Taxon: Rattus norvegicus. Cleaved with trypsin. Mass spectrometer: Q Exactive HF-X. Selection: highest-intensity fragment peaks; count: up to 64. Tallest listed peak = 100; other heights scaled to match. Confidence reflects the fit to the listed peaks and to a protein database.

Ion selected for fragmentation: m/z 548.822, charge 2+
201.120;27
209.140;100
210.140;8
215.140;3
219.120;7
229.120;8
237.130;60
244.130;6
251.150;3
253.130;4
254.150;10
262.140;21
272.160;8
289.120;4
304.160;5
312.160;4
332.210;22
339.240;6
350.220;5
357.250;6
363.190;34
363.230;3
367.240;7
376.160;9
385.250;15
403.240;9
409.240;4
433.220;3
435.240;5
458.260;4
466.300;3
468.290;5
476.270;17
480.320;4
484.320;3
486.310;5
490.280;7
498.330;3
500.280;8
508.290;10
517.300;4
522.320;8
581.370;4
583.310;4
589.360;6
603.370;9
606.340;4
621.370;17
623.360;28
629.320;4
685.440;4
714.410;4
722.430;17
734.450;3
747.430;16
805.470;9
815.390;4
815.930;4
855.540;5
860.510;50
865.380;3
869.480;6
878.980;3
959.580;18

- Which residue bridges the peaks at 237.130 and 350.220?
  They sit 113.090 apart, and that matches leucine or isoleucine (L/I) (residue mass 113.084).

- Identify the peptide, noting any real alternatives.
  HVLGTIITDK
Confidence: 99%
Close rivals: none found

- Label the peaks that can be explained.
  - 209.14: a2
- 215.14: int TI
- 219.12: b2-H2O
- 237.13: b2
- 244.13: y2-H2O
- 254.15: int LGT-H2O
- 262.14: y2
- 272.16: int LGT
- 332.21: b3-H2O
- 350.22: b3
- 363.19: y3
- 458.26: y4-H2O
- 476.27: y4
- 490.28: b5-H2O
- 508.29: b5
- 589.36: y5
- 603.37: b6-H2O
- 621.37: b6
- 734.45: b7
- 747.43: y7
- 860.51: y8
- 959.58: y9

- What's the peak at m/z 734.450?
  Peak m/z 734.450 -> b7: the first 7 residues (HVLGTII), charge 1+.

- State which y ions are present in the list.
  y2, y3, y4, y5, y7, y8 and y9.